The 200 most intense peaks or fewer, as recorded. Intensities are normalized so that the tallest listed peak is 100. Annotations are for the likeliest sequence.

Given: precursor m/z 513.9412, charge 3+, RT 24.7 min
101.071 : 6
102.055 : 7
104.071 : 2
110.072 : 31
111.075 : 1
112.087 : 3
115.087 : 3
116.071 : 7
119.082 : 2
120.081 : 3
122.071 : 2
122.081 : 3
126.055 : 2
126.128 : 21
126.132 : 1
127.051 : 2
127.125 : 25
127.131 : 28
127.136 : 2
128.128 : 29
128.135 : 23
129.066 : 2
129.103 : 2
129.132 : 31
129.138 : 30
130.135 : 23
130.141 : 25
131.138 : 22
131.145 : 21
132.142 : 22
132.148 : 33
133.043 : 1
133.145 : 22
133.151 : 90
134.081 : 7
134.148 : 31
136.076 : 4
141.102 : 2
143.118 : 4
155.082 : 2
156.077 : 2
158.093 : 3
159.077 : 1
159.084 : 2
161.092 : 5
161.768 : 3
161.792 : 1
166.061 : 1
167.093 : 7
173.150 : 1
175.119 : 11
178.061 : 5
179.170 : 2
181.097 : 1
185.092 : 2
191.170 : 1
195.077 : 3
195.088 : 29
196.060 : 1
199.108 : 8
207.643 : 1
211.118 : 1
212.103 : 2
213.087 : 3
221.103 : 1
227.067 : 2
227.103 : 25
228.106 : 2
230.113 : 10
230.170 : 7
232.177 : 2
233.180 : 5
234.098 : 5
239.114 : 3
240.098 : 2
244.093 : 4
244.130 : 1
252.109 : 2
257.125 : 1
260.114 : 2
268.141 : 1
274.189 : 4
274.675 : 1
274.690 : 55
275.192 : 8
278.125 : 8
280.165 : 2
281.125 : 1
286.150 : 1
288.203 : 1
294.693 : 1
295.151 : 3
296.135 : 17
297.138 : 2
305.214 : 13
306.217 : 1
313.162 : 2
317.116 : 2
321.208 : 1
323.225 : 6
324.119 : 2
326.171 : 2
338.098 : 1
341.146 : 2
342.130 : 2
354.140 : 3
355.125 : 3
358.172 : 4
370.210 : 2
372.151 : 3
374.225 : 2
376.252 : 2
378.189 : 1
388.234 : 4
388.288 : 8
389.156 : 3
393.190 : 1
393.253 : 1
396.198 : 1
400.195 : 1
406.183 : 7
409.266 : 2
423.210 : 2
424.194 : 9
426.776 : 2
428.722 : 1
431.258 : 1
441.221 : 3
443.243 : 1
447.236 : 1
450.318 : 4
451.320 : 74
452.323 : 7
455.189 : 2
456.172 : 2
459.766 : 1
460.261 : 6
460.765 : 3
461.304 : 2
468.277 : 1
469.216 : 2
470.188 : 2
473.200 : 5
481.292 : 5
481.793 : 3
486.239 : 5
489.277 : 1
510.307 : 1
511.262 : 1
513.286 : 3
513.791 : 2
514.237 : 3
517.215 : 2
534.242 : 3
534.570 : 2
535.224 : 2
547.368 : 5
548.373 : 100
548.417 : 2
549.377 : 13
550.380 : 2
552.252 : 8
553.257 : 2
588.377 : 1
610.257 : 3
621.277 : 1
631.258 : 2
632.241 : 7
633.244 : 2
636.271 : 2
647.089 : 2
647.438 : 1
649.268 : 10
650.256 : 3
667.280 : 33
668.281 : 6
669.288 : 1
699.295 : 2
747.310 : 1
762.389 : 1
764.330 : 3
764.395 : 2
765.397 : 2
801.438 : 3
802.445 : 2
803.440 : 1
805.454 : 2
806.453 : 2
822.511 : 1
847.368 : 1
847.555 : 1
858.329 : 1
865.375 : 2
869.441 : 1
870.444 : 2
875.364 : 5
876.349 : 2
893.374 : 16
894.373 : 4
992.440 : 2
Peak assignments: imm(Q) (101.071); imm(E) (102.055); imm(H) (110.072); imm(H) iso1 (111.075); reporter (126.128); reporter (126.132); reporter (127.125); reporter (127.131); reporter (127.136); reporter (128.128); reporter (128.135); reporter (129.132); reporter (129.138); reporter (130.135); reporter (130.141); reporter (131.138); reporter (131.145); reporter (132.142); reporter (132.148); reporter (133.145); reporter (133.151); reporter (134.148); a2 (167.093); DP-CO internal (185.092); b2 (195.088); PE-CO internal (199.108); HT-CO internal (211.118); TQ-H2O internal (212.103); DP internal (213.087); HT-H2O internal (221.103); PE internal (227.103); PE internal iso1 (228.106); TQ internal (230.113); HT internal (239.114); QD internal (244.093); QQ internal (257.125); a3 (268.141); y2 2+ (274.690); y2 2+ iso1 (275.192); b3-H2O (278.125); b3 (296.135); b3 iso1 (297.138); whole tag (305.214); whole tag iso1 (306.217); DPE-H2O internal (324.119); PEV internal (326.171); QDP internal (341.146); DPE internal (342.130); TQQ internal (358.172); QQD internal (372.151); a4 (396.198); b4-H2O (406.183); b4 (424.194); y1 (451.320); y1 iso1 (452.323); QDPE internal (470.188); TQQD internal (473.200); b5-H2O (534.242); b5-NH3 (535.224); y2 (548.373); y2 iso1 (549.377); y2 iso2 (550.380); b5 (552.252); b5 iso1 (553.257); y3 (647.438); b6-H2O (649.268); b6-NH3 (650.256); b6 (667.280); b6 iso1 (668.281); b6 iso2 (669.288); b7-NH3 (747.310); b7 (764.330); a8 (865.375); b8-H2O (875.364); b8-NH3 (876.349); b8 (893.374); b8 iso1 (894.373); b9 (992.440)
What it could be:
* GHTQQDPEVPK[+304.2071] (confident)
Mods: a TMTpro tag on K11; Elemental formula: C60[13C]7H107N17[15N]2O22; Calculated monoisotopic mass: 1538.8014 Da; Precursor mass error: +0.3 ppm; Protein: Interferon-induced 35 kDa protein (IFI35, P80217); Location: 54-64

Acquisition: The sample was taken from Homo sapiens. Recorded for this sample: strain: PC3; fraction: 17. Peptides were generated by digestion with trypsin. Instrument and fragmentation method: Q Exactive, HCD.